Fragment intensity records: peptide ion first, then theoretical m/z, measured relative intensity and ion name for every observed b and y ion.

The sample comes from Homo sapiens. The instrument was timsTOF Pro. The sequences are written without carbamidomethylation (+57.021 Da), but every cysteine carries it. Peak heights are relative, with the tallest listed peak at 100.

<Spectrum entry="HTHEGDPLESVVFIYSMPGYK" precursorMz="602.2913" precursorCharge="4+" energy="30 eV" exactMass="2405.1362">
<productMz>444.204 464.250 505.215 508.725 552.241 595.291 601.775 651.310 677.264 682.323 724.844 774.317 845.386 887.401 1103.475</productMz>
<I>56.6 93.4 61.9 48.7 100.0 59.2 72.4 65.8 75.0 63.1 13.2 56.6 15.8 14.5 56.6</I>
<annotation>"b8++" "y4" "b4" "b9++" "b10++" "y5" "b11++" "b12++" "b6" "y6" "b13++" "b7" "y7" "b8" "b10"</annotation>
</Spectrum>

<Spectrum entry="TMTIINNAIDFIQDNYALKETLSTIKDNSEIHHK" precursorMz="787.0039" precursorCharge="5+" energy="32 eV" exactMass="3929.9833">
<productMz>233.095 284.172 334.143 421.231 447.227 534.315 554.281 560.311 610.823 661.347 663.357 704.863 750.389 761.405 788.397 859.434 876.450 972.518 979.459 1087.545 1107.554 1220.638 1262.144 1292.654 1349.196</productMz>
<I>23.3 70.9 100.0 46.5 27.9 30.2 20.9 62.8 51.2 45.4 67.4 20.9 55.8 68.6 24.4 62.8 73.3 24.4 27.9 37.2 41.9 57.0 55.8 23.3 25.6</I>
<annotation>"b2" "y2" "b3" "y3" "b4" "y4" "y9++" "b5" "y10++" "y11++" "y5" "y12++" "y6" "y13++" "b7" "b8" "y15++" "b9" "y8" "b10" "y9" "y10" "b22++" "y22++" "y23++"</annotation>
</Spectrum>

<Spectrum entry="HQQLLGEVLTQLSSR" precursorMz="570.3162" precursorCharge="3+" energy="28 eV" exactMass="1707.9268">
<productMz>266.125 349.183 394.183 403.711 462.267 507.267 560.311 590.326 620.352 677.373 691.373 786.441 804.457 806.416 905.484 1018.568</productMz>
<I>8.4 100.0 43.0 10.3 25.2 10.3 31.8 62.6 19.6 48.6 89.7 22.4 54.2 9.3 56.1 49.5</I>
<annotation>"b2" "y3" "b3" "b7++" "y4" "b4" "b10++" "y5" "b5" "b6" "y6" "y14++" "y7" "b7" "b8" "b9"</annotation>
</Spectrum>

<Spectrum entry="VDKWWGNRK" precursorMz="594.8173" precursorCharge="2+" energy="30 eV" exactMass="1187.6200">
<productMz>343.198 474.278 529.277 660.358 715.356 846.437 974.532 1089.559</productMz>
<I>100.0 12.8 94.9 98.7 48.7 51.3 66.7 28.2</I>
<annotation>"b3" "y4" "b4" "y5" "b5" "y6" "y7" "y8"</annotation>
</Spectrum>

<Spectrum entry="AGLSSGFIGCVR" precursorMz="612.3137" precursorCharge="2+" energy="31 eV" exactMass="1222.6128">
<productMz>329.182 416.214 434.218 491.239 604.324 620.304 751.392 808.413 895.445 982.477 1095.562</productMz>
<I>79.7 28.3 21.0 100.0 92.0 40.6 44.2 84.1 68.1 47.8 29.7</I>
<annotation>"b4" "b5" "y3" "y4" "y5" "b7" "y6" "y7" "y8" "y9" "y10"</annotation>
</Spectrum>

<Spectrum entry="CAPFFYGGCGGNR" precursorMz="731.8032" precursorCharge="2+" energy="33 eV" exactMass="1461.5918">
<productMz>620.257 623.265 677.278 840.342 987.410 1231.531</productMz>
<I>38.7 13.3 64.0 100.0 42.7 37.3</I>
<annotation>"y6" "b5" "y7" "y8" "y9" "y11"</annotation>
</Spectrum>

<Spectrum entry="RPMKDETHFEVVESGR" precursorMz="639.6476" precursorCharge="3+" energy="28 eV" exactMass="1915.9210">
<productMz>314.665 319.172 448.215 498.240 547.283 571.774 580.788 628.324 636.296 645.310 646.352 685.830 735.364 757.366 775.394 799.885 858.414 880.917 922.463 995.473 1059.522</productMz>
<I>44.6 51.1 38.0 100.0 41.3 59.8 76.1 43.5 22.8 42.4 91.3 70.7 22.8 63.0 53.3 81.5 26.1 32.6 41.3 63.0 45.7</I>
<annotation>"b5++" "y3" "y4" "b8++" "y5" "b9++" "y10++" "b5" "b10++" "y11++" "y6" "b11++" "b12++" "b6" "y7" "b13++" "b7" "y15++" "y8" "b8" "y9"</annotation>
</Spectrum>